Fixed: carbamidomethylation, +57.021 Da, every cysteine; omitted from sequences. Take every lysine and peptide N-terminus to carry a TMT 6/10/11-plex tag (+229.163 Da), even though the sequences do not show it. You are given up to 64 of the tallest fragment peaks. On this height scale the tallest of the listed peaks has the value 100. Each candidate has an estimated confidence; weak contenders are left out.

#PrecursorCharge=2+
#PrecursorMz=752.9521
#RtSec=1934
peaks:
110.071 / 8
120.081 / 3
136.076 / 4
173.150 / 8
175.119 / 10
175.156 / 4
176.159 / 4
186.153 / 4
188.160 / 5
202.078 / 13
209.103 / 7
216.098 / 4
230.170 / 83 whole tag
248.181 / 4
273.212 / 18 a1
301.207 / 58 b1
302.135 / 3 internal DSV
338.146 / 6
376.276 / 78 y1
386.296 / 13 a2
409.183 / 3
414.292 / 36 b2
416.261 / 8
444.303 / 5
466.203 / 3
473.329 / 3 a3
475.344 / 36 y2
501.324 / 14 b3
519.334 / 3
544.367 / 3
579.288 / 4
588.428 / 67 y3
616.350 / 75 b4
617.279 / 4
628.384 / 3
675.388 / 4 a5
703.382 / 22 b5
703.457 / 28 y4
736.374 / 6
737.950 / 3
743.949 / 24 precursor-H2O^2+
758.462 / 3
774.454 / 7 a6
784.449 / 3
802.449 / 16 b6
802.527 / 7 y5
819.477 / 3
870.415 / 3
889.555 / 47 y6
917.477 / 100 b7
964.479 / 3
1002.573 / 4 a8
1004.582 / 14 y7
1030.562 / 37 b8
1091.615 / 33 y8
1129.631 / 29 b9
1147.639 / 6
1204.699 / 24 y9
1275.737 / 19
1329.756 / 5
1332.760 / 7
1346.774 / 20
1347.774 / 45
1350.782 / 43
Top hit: ALSDSVDIVK
Assignment confidence: secure
Mods: only the fixed ones
Molecular formula: C61[13C]8H119N13[15N]2O21
Calculated mass: 1503.8914 Da
Mass error: -1.2 ppm
Intensity explained: 75%
Bonds covered: 9 of 9
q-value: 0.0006
Protein: NADP-dependent oxidoreductase (EU348_18585, A0A411DRX0)
Order not fixed by the main ion series: none

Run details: The sample was obtained from Chryseobacterium sp. P567. Sample conditions: strain: WX1; material: cells; time: 24 h; medium: doxycycline degradation medium. The peptides result from digestion with trypsin. Instrument and fragmentation method: Orbitrap Exploris 480, HCD.